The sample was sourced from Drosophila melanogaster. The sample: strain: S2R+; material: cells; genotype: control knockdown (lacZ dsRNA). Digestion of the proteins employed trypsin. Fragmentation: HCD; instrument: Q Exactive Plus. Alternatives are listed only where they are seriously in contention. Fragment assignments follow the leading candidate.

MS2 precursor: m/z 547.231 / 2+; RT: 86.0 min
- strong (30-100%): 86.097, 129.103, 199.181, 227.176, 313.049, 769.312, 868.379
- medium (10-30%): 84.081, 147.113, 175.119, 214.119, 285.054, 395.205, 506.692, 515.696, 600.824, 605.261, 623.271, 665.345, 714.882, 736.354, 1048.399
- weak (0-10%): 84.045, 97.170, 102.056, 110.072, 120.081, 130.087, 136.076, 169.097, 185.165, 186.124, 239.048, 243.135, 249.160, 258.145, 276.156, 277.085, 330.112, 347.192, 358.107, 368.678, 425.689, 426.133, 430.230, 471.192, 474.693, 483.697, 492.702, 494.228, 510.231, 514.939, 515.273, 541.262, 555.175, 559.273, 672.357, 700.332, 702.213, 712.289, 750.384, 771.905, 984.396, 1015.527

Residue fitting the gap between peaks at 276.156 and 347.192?
Observed difference: 71.036. Matching residue: alanine (A). Residue mass: 71.037.

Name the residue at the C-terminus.
Lysine [K].

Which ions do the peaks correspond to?
147.113 (y1); 276.156 (y2); 347.192 (y3); 494.228 (y4); 623.271 (y5); 736.354 (y6); 368.678 (y6++); 358.107 (b2); 471.192 (b3); 129.103 (y1-H2O); 130.087 (y1-NH3); 258.145 (y2-H2O); 430.230 (y4-CH4SO); 559.273 (y5-CH4SO); 605.261 (y5-H2O); 672.357 (y6-CH4SO); 330.112 (a2); 84.045 (imm(E-H2O)); 84.081 (imm(K-NH3)); 86.097 (imm(L/I)); 102.056 (imm(E))

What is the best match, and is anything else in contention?
C[Nethylmaleimide]ELEM[Oxidation]AEK, probability 99%
Likely interfering peptide: LLVGSDDYGR (2+, m/z 547.78): 175.119 (y1); 227.176 (b2); 395.205 (y3); 510.231 (y4); 712.289 (y6); 769.312 (y7); 868.379 (y8)